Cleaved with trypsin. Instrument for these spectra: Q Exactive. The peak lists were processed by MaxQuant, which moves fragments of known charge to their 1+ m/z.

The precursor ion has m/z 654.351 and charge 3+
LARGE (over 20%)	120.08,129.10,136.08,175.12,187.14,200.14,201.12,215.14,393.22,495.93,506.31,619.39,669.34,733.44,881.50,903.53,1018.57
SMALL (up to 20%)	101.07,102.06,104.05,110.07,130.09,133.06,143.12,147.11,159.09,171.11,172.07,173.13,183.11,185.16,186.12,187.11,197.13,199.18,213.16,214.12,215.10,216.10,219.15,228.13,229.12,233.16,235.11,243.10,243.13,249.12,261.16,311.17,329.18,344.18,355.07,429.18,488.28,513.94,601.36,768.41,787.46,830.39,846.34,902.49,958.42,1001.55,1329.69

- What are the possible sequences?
  TIEVGNTDIDGINIIAFR (prob. 99%)

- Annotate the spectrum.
  imm(E) = 102.06, imm(F) = 120.08, internal GI-CO = 143.12, internal GI = 171.11, internal GN = 172.07, y1 = 175.12, a2 = 187.14, b2-H2O = 197.13, internal IN-CO = 200.14, internal EV-CO = 201.12, b2 = 215.14, internal NT = 216.10, internal IN = 228.13, internal EV = 229.12, internal IE = 243.13, b3 = 344.18, y3 = 393.22, y4 = 506.31, y5 = 619.39, y6 = 733.44, b8 = 830.39, y9-NH3 = 1001.55, y9 = 1018.57

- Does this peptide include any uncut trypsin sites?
  No site was missed.

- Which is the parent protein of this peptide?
  BOS complex subunit NOMO1 (nomo, X1WEJ6), residues 1021 to 1038.

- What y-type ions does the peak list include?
  y1, y3, y4, y5, y6 and y9.